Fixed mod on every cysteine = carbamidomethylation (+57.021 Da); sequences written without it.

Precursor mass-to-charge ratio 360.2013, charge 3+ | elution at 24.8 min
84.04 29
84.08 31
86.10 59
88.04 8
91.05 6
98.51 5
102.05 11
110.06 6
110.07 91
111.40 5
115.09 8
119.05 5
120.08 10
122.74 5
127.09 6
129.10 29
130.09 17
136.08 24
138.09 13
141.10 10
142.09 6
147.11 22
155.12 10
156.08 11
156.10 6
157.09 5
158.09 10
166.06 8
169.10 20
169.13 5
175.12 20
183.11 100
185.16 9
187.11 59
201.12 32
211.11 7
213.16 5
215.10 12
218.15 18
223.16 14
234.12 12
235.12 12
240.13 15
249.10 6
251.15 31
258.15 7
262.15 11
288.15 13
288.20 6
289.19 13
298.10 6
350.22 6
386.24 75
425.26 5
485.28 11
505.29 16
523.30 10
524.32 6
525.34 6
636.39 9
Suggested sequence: EVDVLHPAAK
Match probability: 0.99
Close rivals: none
Chemical formula: C48H79N13O15
Calculated mass: 1077.5819 Da
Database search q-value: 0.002
Organism: Toxoplasma gondii
Measured neutral mass: 1077.582 Da
Peak identities:
84.04 imm(E-H2O)
84.08 imm(K-NH3)
86.10 imm(L/I)
88.04 imm(D)
102.05 a1
110.07 imm(H)
129.10 y1-H2O
130.09 y1-NH3
147.11 y1
201.12 a2
211.11 b2-H2O
218.15 y2
240.13 internal PAA
262.15 y5 2+
289.19 y3
350.22 internal VLH
386.24 y4
523.30 y5
636.39 y6

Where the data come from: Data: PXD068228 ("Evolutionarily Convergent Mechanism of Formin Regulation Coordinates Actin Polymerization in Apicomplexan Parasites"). organism=Toxoplasma gondii ME49. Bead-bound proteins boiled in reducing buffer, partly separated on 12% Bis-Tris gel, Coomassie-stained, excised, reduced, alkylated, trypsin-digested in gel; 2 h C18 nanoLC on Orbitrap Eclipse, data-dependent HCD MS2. Experimental condition: strain: ME49; extract: in-gel tryptic digest. The proteins underwent trypsin digestion. Measurements were performed with Orbitrap Eclipse as the instrument.